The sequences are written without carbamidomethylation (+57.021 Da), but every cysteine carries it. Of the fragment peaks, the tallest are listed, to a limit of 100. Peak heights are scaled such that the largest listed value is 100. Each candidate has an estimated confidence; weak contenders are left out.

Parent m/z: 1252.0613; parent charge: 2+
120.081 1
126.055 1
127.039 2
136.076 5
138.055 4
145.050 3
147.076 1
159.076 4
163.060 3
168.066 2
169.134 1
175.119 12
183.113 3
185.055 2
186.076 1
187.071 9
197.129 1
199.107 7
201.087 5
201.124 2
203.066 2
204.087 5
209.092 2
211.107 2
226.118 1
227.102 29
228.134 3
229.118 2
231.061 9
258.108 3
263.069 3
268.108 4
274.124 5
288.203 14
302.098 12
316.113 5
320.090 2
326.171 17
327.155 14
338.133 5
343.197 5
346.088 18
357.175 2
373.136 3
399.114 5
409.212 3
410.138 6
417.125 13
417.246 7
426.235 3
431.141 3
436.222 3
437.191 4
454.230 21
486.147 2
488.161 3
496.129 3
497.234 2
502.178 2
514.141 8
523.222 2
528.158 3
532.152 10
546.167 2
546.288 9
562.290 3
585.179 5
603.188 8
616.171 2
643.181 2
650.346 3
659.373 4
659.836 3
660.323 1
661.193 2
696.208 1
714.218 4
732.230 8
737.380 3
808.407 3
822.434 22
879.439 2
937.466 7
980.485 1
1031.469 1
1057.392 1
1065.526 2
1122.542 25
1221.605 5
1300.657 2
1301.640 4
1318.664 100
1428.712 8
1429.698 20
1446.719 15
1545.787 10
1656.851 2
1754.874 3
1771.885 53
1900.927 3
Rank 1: DDDADAEPEVQPVGQDYIEEIR
ID confidence: 99%
Also possible: none found
Mods: none
Chemical formula: C105H159N27O44
Monoisotopic mass: 2502.1034 Da
Precursor mass error: +1.8 ppm
Intensity explained: 81%
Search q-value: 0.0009
Residues whose order the peaks leave open: P8-E9
Fragment matches: immonium Y (136.076), int. DA-CO (159.076), int. PV-CO (169.134), y1+ (175.119), int. DA (187.071), int. PV (197.129), int. EP-CO (199.107), int. AE (201.087), int. EV-CO (201.124), a2+ (203.066), int. EP-H2O (209.092), int. EV-H2O (211.107), int. QP (226.118), int. EP (227.102), int. VQ (228.134), int. EV (229.118), b2+ (231.061), int. ADA (258.108), y2+ (288.203), int. DDA (302.098), int. DAE (316.113), int. PEV (326.171), b3+ (346.088), int. EVQ (357.175), int. DADA (373.136), b4-H2O+ (399.114), b4+ (417.125), y3+ (417.246), int. PEVQ (454.230), int. PVGQD (497.234), b5-H2O+ (514.141), b5+ (532.152), y4+ (546.288), b6-H2O+ (585.179), b6+ (603.188), int. PEVQPV (650.346), y5+ (659.373), y11++ (659.836), b7-H2O+ (714.218), b7+ (732.230), y6+ (822.434), y7+ (937.466), b10+ (1057.392), y8+ (1065.526), y9+ (1122.542), y10+ (1221.605), y11-H2O+ (1300.657), y11-NH3+ (1301.640), y11+ (1318.664), y12-H2O+ (1428.712), y12-NH3+ (1429.698), y12+ (1446.719), y13+ (1545.787), y15-NH3+ (1754.874), y15+ (1771.885), y16+ (1900.927)

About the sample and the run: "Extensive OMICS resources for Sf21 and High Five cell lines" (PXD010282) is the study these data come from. Species listed for the study: Spodoptera frugiperda and Trichoplusia ni. The sample: strain: Sf21; material: cells; extract: tryptic peptides, high pH reversed-phase prefractionated; method: MaxQuant Andromeda peak list, HCD FTMS. Proteolysis was carried out with trypsin. Fragments with a clear isotope pattern were recalculated as singly charged ions.